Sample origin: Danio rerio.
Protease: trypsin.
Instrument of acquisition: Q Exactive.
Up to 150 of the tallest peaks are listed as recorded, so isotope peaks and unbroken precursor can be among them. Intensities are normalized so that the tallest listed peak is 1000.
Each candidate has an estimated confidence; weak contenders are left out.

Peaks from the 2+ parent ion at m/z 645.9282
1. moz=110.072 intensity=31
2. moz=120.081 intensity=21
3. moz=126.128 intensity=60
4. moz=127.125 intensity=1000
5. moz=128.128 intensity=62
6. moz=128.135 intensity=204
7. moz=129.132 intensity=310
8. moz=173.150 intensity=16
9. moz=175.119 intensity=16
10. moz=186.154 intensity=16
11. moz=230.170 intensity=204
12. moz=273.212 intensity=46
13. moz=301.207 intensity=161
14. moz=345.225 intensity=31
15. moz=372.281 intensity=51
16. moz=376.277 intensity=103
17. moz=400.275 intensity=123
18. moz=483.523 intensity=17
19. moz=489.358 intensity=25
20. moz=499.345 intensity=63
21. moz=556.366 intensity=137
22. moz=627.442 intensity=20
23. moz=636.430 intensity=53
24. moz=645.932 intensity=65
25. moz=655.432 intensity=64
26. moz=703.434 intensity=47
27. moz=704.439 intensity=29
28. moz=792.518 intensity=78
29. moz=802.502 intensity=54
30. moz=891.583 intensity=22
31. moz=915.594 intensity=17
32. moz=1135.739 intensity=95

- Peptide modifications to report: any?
  Yes. What should be reported: a TMT 6/10/11-plex tag on the N-terminus and a TMT 6/10/11-plex tag on K8.

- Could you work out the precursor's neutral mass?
  Multiplying (m/z − 1.00728) by 2 gives a neutral mass of 1289.842 Da.

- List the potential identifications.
  (+229.16)-AVVGVFLK(+229.16) (0.99)

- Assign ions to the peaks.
  y1 at 376.277, y2 at 489.358, y3 at 636.430, y5 at 792.518, y6 at 891.583, b1 at 301.207, b2 at 400.275, b3 at 499.345, b4 at 556.366, b5 at 655.432, b6 at 802.502, b7 at 915.594, a1 at 273.212, a2 at 372.281, a5 at 627.442, p++ at 645.932, imm F at 120.081, intact tag at 230.170, reporter at 126.128, reporter at 127.125, reporter at 128.128, reporter at 128.135, reporter at 129.132

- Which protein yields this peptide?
  Carbonic anhydrase (cahz, Q92051), residues 141 to 148 (not unique: other genes encoding it, 2).

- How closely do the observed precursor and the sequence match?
  From the calculated m/z, 645.9311, an error of -4.5 ppm follows.

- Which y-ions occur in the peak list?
  y1, y2, y3, y5 and y6.

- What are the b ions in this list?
  b1, b2, b3, b4, b5, b6 and b7.